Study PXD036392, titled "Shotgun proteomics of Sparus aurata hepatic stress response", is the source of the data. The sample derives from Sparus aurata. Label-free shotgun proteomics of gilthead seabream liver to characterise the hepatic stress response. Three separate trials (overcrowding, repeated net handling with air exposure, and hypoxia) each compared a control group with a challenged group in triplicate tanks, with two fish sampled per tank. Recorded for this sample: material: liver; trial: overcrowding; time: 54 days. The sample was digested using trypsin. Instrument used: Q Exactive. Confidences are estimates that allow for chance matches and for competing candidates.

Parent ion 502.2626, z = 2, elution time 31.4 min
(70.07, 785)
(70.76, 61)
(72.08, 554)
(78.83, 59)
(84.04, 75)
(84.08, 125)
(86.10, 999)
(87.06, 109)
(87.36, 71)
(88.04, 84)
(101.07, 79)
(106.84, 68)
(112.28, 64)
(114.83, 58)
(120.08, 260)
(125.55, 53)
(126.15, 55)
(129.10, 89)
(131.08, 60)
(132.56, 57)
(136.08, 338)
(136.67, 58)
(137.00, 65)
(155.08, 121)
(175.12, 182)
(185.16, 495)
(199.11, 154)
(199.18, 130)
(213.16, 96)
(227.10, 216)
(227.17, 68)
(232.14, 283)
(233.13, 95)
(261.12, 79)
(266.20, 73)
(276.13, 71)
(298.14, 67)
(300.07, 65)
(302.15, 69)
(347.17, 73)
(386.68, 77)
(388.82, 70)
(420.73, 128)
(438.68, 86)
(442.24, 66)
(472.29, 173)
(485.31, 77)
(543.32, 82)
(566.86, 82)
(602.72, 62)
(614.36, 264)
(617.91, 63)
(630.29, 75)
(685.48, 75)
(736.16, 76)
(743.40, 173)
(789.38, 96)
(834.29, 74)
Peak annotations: {"y1 +R": 175.12, "y4 +PTV": 472.29, "y5 +A": 543.32, "y6 +A": 614.36, "y7 +E": 743.40, "y8^2 +P": 420.73, "b2 +YP": 261.12, "a2": 233.13, "internal PEA": 298.14, "immonium P": 70.07, "immonium V": 72.08, "immonium E-H2O": 84.04, "immonium Y": 136.08}
First choice: YPEAAPTVR (confident)
Chemical formula: C45H70N12O14; Calculated mass: 1002.5134 Da; Precursor error: -2.8 ppm; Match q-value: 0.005; From protein: Ubiquitin-conjugating enzyme E2 variant 2 (UBE2V2, A0A671ULH4); Protein positions: 78-86; Order not shown by the fragments: P6-V8